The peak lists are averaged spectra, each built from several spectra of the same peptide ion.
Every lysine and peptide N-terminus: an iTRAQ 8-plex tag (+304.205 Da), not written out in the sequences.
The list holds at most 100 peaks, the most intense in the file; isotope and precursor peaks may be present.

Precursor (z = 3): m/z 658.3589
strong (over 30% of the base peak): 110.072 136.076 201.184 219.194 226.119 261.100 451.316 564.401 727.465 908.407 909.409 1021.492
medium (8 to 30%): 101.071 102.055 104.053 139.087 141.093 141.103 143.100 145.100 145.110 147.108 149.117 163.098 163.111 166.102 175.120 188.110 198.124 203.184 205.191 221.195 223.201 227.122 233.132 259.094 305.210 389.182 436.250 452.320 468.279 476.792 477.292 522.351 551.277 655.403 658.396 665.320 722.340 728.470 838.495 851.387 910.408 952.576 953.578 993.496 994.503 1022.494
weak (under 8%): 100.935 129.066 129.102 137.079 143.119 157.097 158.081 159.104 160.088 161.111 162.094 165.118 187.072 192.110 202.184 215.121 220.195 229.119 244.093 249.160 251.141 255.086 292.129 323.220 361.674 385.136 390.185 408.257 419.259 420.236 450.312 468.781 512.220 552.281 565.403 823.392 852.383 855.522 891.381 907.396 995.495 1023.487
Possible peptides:
- MDNGEGLPQYIK (prob. 0.99)
Mods: only the fixed ones
Monoisotopic mass: 1972.0549 Da
Intensity explained: 52%
Source protein: Fumarate hydratase class I, aerobic (fumA, P0AC33)
Residues: 404-415
Order not fixed by the main ion series: none
Fragment assignments:
451.316: y1
908.407: b6
136.076: imm. Y
727.465: y3
564.401: y2
1021.492: b7
909.409: b6 isotope
551.277: b2
436.250: b1
305.210: intact tag
389.182: int(PQY)
952.576: y5
102.055: imm. E
993.496: a7
851.387: b5
476.792: y5++
1022.494: b7 isotope
452.320: y1 isotope
728.470: y3 isotope
722.340: b4
104.053: imm. M
910.408: b6 2nd isotope
477.292: y5++ isotope
468.279: y5-NH3++
953.578: y5 isotope
665.320: b3
994.503: a7 isotope
101.071: imm. Q
838.495: y4-NH3
852.383: b5 isotope
565.403: y2 isotope
823.392: a5
390.185: int(PQY) isotope
1023.487: b7 2nd isotope
891.381: b6-NH3
468.781: y5-NH3++ isotope
855.522: y4
552.281: b2 isotope
137.079: imm. Y isotope
995.495: a7 2nd isotope
244.093: int(GEG)
408.257: a1

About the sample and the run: Taxonomy: Escherichia coli. Fragmentation mode: HCD.